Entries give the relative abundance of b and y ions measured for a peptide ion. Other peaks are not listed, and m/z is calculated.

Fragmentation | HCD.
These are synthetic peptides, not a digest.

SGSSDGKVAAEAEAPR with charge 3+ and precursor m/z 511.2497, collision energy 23
989.453: 12 = b11
913.474: 5 = y9
860.411: 21 = b10
814.405: 7 = y8
789.374: 22 = b9
743.368: 22 = y7
722.855: 24 = y15^2+
718.337: 17 = b8
694.344: 55 = y14^2+
672.331: 44 = y6
650.828: 70 = y13^2+
619.268: 9 = b7
607.312: 62 = y12^2+
595.270: 21 = b13^2+
549.799: 29 = y11^2+
543.289: 100 = y5
530.749: 32 = b12^2+
495.230: 85 = b11^2+
472.251: 84 = y4
434.152: 11 = b5
430.709: 21 = b10^2+
407.706: 6 = y8^2+
395.190: 14 = b9^2+
372.188: 20 = y7^2+
343.209: 51 = y3
336.669: 12 = y6^2+
319.125: 7 = b4
272.172: 19 = y2
272.148: 23 = y5^2+
236.629: 3 = y4^2+
232.093: 22 = b3
175.119: 9 = y1
145.061: 31 = b2

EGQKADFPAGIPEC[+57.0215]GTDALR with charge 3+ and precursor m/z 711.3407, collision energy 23
1188.568: 1 = y11
1131.546: 1 = y10
1114.553: 27 = b11
1018.462: 62 = y9
1001.469: 26 = b10
944.447: 3 = b9
921.409: 3 = y8
845.399: 1 = y16^2+
792.367: 5 = y7
776.357: 4 = b7
678.832: 3 = y13^2+
632.336: 4 = y6
630.306: 1 = y12^2+
629.289: 2 = b6
606.306: 1 = b12^2+
594.788: 1 = y11^2+
575.315: 1 = y5
566.277: 4 = y10^2+
557.780: 11 = b11^2+
509.735: 100 = y9^2+
501.238: 17 = b10^2+
472.727: 2 = b9^2+
437.209: 1 = b8^2+
359.240: 1 = y3
288.203: 1 = y2
175.119: 1 = y1

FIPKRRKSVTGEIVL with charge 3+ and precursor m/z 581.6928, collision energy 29
806.488: 61 = b14^2+
798.501: 1 = y14^2+
756.954: 100 = b13^2+
741.959: 3 = y13^2+
700.412: 59 = b12^2+
635.891: 1 = b11^2+
261.160: 2 = b2
231.170: 12 = y2
132.102: 18 = y1

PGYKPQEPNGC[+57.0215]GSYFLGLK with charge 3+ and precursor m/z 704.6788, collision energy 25
1441.678: 3 = y13
1312.635: 17 = y12
1215.583: 10 = y11
1101.540: 29 = y10
1068.511: 7 = b10
1044.518: 16 = y9
1011.489: 6 = b9
1007.988: 50 = y18^2+
983.462: 5 = b18^2+
979.477: 19 = y17^2+
926.920: 5 = b17^2+
897.946: 14 = y16^2+
884.488: 50 = y8
841.867: 3 = b15^2+
833.898: 38 = y15^2+
827.466: 11 = y7
800.394: 61 = b7
740.434: 11 = y6
721.343: 4 = y13^2+
686.801: 6 = b13^2+
671.351: 10 = b6
656.821: 100 = y12^2+
643.285: 6 = b12^2+
614.774: 17 = b11^2+
577.371: 7 = y5
551.273: 3 = y10^2+
534.759: 11 = b10^2+
522.763: 8 = y9^2+
506.248: 24 = b9^2+
449.227: 15 = b8^2+
446.240: 20 = b4
430.302: 7 = y4
400.701: 14 = b7^2+
318.145: 10 = b3
317.218: 14 = y3
260.197: 4 = y2
155.081: 10 = b2
147.113: 8 = y1

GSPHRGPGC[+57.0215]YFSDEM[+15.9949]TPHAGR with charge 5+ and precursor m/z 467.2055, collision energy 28
709.799: 5 = b13^2+
638.337: 19 = y6
608.769: 16 = b11^2+
558.741: 78 = y10^2+
537.289: 77 = y5
535.235: 100 = b10^2+
515.225: 50 = y9^2+
457.711: 23 = y8^2+
453.704: 81 = b9^2+
440.236: 14 = y4
435.193: 11 = b12^3+
393.190: 11 = y7^2+
379.172: 3 = b4
373.688: 4 = b8^2+
372.829: 4 = y10^3+
319.672: 4 = y6^2+
303.178: 22 = y3
269.148: 13 = y5^2+
232.140: 11 = y2
220.622: 5 = y4^2+
175.119: 8 = y1
145.061: 4 = b2

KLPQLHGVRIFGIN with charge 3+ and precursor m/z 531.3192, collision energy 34
1125.653: 11 = y10
1012.569: 21 = y9
875.510: 31 = y8
818.488: 7 = y7
732.428: 15 = y13^2+
730.448: 22 = b13^2+
719.420: 5 = y6
717.441: 6 = b6
675.886: 100 = y12^2+
673.906: 38 = b12^2+
645.396: 5 = b11^2+
627.359: 4 = y11^2+
580.382: 3 = b5
563.330: 10 = y10^2+
515.319: 5 = b9^2+
506.788: 10 = y9^2+
467.298: 2 = b4
359.224: 4 = b6^2+
339.239: 2 = b3
246.145: 3 = y2
242.186: 13 = b2
133.061: 98 = y1

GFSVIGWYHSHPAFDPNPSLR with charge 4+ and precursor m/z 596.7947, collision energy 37
1337.660: 3 = y12
1250.628: 4 = y11
1113.569: 18 = y10
1016.516: 4 = y9
997.487: 4 = y17^2+
945.479: 7 = y8
940.945: 8 = y16^2+
912.434: 2 = y15^2+
851.394: 3 = b15^2+
819.395: 4 = y14^2+
798.410: 4 = y7
737.863: 4 = y13^2+
683.383: 84 = y6
669.333: 2 = y12^2+
625.817: 4 = y11^2+
586.331: 9 = y5
557.288: 6 = y10^2+
472.288: 100 = y4
391.198: 4 = b4
375.235: 18 = y3
342.195: 9 = y6^2+
292.129: 19 = b3
288.203: 5 = y2
236.648: 18 = y4^2+
205.097: 28 = b2
175.119: 19 = y1

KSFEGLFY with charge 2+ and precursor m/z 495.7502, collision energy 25
809.419: 96 = b7
775.366: 1 = y6
662.351: 98 = b6
628.298: 1 = y5
549.267: 6 = b5
499.255: 1 = y4
492.245: 6 = b4
442.234: 1 = y3
405.213: 1 = b7^2+
363.203: 2 = b3
331.679: 1 = b6^2+
329.150: 64 = y2
275.137: 1 = b5^2+
216.134: 1 = b2
182.081: 100 = y1